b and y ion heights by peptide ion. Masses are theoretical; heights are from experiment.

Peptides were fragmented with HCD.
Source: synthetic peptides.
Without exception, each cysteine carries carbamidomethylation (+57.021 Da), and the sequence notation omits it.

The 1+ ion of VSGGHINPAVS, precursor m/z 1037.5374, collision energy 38
205.12/0.016 y2
301.15/0.026 b4
373.21/0.041 y4
438.21/1.000 b5
551.29/0.281 b6
665.34/0.180 b7
762.39/0.027 b8
833.43/0.044 b9

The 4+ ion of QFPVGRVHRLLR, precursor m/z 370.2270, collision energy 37
175.12/0.487 y1
279.20/0.064 y4^2
288.20/0.118 y2
336.22/0.167 y8^3
347.73/0.117 y5^2
369.24/0.525 y9^3
397.26/0.118 y6^2
401.29/0.248 y3
401.59/1.000 y10^3
435.26/0.033 b11^3
450.61/0.044 y11^3
475.31/0.094 y7^2
503.82/0.080 y8^2
553.36/0.089 y9^2

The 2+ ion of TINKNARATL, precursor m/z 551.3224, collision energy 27
215.14/0.261 b2
233.15/0.027 y2
329.18/0.102 b3
387.24/0.055 y7^2
399.73/0.042 b7^2
435.25/0.070 b8^2
444.26/1.000 y8^2
457.28/0.035 b4
460.29/0.044 y4
485.78/0.172 b9^2
500.80/0.091 y9^2
531.32/0.141 y5
571.32/0.036 b5
645.37/0.460 y6
773.46/0.237 y7
869.50/0.031 b8
887.51/0.806 y8

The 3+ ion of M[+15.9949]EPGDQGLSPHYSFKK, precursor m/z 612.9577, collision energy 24
147.11/0.023 y1
275.21/0.006 y2
277.09/0.230 b2
374.14/0.006 b3
405.22/0.005 y6^2
422.28/0.003 y3
453.75/0.026 y7^2
497.26/0.022 y8^2
509.31/0.009 y4
546.19/0.009 b5
582.31/0.017 y10^2
646.34/0.032 y11^2
672.37/0.010 y5
703.86/0.018 y12^2
731.27/0.007 b7
732.37/0.036 y13^2
780.89/1.000 y14^2
844.35/0.004 b8
845.42/0.014 y15^2
906.48/0.025 y7
993.52/0.020 y8
1163.62/0.006 y10

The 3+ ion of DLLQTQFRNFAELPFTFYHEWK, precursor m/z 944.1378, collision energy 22
147.11/0.057 y1
229.12/0.090 b2
333.19/0.114 y2
342.20/0.073 b3
470.26/0.067 b4
558.79/0.042 b9^2
599.29/0.077 y4
627.80/0.769 y9^2
632.33/0.143 b10^2
667.85/0.230 b11^2
684.34/0.206 y10^2
699.37/0.041 b6
732.37/0.973 b12^2
748.86/0.061 y11^2
788.91/0.304 b13^2
909.43/0.100 y6
1010.47/0.076 y7
1066.52/0.046 y16^2
1157.54/0.080 y8
1181.08/0.094 y18^2
1185.09/0.055 b19^2
1254.59/1.000 y9
1367.68/0.055 y10
1463.73/0.155 b12
1576.81/0.210 b13

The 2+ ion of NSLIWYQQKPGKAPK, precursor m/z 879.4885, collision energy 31
147.11/0.206 y1
202.08/0.225 b2
244.17/0.492 y2
315.17/1.000 b3
315.20/0.253 y3
428.25/0.400 b4
597.37/0.733 y6
614.33/0.197 b5
665.87/0.388 y11^2
722.41/0.240 y12^2
725.47/0.203 y7
778.95/0.197 y13^2
853.53/0.112 y8
981.58/0.272 y9
1144.65/0.589 y10
1161.61/0.156 b9
1330.73/0.834 y11
1443.81/0.274 y12
1514.81/0.245 b13

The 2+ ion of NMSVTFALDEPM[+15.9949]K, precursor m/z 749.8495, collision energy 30
147.11/0.102 y1
246.09/1.000 b2
294.15/0.022 y2
333.12/0.310 b3
391.20/0.861 y3
432.19/0.042 b4
520.24/0.227 y4
533.24/0.073 b5
534.26/0.017 y9^2
635.27/0.239 y5
680.31/0.014 b6
748.35/0.332 y6
751.34/0.039 b7
819.39/0.532 y7
966.46/0.460 y8
1067.51/0.901 y9
1166.58/0.291 y10
1253.61/0.582 y11

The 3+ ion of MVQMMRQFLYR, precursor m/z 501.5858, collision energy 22
175.12/0.004 y1
231.12/0.133 b2
299.67/0.001 y4^2
338.18/0.008 y2
359.17/0.035 b3
389.18/0.009 b6^2
441.75/0.017 y6^2
451.27/0.013 y3
453.21/0.006 b7^2
490.22/0.004 b4
507.27/0.047 y7^2
526.75/0.003 b8^2
572.79/0.172 y8^2
583.29/0.001 b9^2
598.33/0.010 y4
636.82/1.000 y9^2
686.35/0.247 y10^2
726.39/0.007 y5
777.36/0.002 b6
905.42/0.001 b7
1052.48/0.001 b8